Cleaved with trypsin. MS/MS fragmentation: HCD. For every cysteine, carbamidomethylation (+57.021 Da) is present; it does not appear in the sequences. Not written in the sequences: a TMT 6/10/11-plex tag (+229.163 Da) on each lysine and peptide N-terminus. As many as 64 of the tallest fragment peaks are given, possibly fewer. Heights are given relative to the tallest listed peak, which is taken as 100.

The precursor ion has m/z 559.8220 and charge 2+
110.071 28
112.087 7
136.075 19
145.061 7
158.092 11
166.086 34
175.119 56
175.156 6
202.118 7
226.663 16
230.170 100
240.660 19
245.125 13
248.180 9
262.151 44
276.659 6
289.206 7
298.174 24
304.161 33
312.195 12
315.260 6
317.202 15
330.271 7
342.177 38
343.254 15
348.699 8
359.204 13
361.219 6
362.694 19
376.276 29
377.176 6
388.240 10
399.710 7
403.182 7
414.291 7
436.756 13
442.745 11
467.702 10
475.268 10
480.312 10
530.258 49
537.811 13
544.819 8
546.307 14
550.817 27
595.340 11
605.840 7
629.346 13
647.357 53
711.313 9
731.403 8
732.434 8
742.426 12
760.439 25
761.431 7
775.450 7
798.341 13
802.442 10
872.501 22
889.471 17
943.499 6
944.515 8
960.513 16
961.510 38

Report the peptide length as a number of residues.
9 amino acid residues.

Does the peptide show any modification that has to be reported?
Nope.

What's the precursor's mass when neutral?
The neutral mass is 1117.629 Da, from (m/z − 1.00728) × 2.

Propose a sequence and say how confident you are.
1. SASATLPSR 99%

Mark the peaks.
112.09 immonium R-NH3, 158.09 y1-NH3, 175.12 y1, 230.17 tag ion, 245.13 y2-NH3, 262.15 y2, 289.21 a1, 298.17 internal LPS, 317.20 b1, 342.18 y3-NH3, 359.20 y3, 388.24 b2, 475.27 b3, 546.31 b4, 550.82 precursor-H2O++, 629.35 b5-H2O, 647.36 b5, 731.40 y7, 742.43 b6-H2O, 760.44 b6, 802.44 y8, 944.52 b8

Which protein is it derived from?
Ribosomal oxygenase 1 (Riox1, Q9JJF3, Mus musculus), residues 105 to 113.